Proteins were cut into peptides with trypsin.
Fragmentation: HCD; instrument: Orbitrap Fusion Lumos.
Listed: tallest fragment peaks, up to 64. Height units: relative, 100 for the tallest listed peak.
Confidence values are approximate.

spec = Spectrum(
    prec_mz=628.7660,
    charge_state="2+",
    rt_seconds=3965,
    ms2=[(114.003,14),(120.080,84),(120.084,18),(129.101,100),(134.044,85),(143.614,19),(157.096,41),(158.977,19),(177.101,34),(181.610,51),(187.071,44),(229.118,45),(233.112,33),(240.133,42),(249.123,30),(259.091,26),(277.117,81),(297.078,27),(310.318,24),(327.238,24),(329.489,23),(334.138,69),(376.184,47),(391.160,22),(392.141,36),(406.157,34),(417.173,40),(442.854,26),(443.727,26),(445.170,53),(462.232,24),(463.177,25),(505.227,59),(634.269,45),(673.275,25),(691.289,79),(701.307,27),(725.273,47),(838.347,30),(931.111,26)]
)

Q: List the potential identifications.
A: LDFEEGFEGVD
Conf.: almost certain

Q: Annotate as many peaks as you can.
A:
120.080	immonium F
134.044	y1+
229.118	b2+
233.112	y2+
334.138	internal EGF
376.184	b3+
391.160	internal GFEG
392.141	internal DFE
406.157	internal FEE
463.177	internal FEEG
505.227	b4+
634.269	b5+
673.275	b6-H2O+
691.289	b6+
838.347	b7+

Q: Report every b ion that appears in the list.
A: b2, b3, b4, b5, b6 and b7.